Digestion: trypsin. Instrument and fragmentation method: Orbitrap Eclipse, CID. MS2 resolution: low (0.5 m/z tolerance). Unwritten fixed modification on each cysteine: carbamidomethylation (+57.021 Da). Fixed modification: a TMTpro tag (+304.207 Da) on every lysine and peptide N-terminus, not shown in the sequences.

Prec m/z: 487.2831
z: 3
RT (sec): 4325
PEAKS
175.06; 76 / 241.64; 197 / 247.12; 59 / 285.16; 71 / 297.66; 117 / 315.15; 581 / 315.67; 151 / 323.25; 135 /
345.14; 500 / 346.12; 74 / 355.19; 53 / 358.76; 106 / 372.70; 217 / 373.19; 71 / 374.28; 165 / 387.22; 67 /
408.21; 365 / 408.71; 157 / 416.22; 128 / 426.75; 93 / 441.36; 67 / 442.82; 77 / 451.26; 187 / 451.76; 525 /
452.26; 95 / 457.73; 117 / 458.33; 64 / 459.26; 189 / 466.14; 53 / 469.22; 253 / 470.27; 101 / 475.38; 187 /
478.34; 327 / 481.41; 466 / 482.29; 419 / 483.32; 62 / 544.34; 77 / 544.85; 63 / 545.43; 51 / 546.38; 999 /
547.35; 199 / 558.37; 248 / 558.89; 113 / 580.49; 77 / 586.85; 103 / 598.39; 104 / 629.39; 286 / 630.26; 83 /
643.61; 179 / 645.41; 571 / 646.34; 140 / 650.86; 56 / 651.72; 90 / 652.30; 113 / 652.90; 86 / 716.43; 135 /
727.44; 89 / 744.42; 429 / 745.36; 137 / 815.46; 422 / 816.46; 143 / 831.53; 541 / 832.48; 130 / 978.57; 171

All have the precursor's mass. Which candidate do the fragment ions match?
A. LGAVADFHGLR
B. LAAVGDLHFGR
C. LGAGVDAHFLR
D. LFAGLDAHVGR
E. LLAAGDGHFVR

A, that is, LGAVADFHGLR. Series b and y, matched ions: 20 for A, 8 for B, 6 for C, 2 for D and 3 for E.

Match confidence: 0.99
Peak labels: 546.38: b3 | 315.15: y5++ | 645.41: b4 | 831.53: b6 | 345.14: y3 | 481.41: p-H2O+++ | 744.42: y6 | 815.46: y7 | 482.29: y4 | 408.21: y7++ | 629.39: y5 | 558.37: b8++ | 372.70: y6++ | 547.35: b3 M+1 | 241.64: y4++ | 475.38: b2 | 643.61: b10++ | 978.57: b7 | 816.46: y7 M+1 | 646.34: b4 M+1 | 745.36: y6 M+1 | 716.43: b5 | 832.48: b6 M+1 | 416.22: b6++ | 457.73: y8++ | 358.76: b5++ | 586.85: b9++ | 630.26: y5 M+1 | 175.06: y1 | 483.32: y4 M+1